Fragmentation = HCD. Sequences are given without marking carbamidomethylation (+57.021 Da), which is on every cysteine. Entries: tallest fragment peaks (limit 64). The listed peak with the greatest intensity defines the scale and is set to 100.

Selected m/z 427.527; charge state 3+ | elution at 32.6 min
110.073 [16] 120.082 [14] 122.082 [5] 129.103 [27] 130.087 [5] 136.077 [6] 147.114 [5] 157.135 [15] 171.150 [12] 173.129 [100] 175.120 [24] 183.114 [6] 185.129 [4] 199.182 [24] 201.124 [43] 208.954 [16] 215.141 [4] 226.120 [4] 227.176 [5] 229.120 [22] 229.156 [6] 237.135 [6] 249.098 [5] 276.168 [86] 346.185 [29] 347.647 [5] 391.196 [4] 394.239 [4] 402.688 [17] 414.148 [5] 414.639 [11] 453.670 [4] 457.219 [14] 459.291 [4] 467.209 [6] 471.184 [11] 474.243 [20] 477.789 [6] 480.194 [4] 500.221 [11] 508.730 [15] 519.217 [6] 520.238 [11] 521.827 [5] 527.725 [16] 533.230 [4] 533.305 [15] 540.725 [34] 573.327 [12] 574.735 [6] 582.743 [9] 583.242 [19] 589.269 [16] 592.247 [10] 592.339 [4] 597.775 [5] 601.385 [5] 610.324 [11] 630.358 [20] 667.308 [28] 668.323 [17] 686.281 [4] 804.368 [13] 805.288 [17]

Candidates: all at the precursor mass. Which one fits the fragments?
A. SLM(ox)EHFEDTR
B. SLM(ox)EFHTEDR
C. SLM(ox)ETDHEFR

Select A (SLM(ox)EHFEDTR).

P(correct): 99%
Peak annotations: 175.120 y1; 276.168 y2; 391.196 y3; 520.238 y4; 667.308 y5; 804.368 y6; 402.688 y6²⁺; 467.209 y7²⁺; 540.725 y8²⁺; 201.124 b2; 508.730 y8-CH4SO²⁺; 183.114 b2-H2O; 173.129 a2; 414.148 int(M(ox)EH); 110.073 immonium H; 120.082 immonium F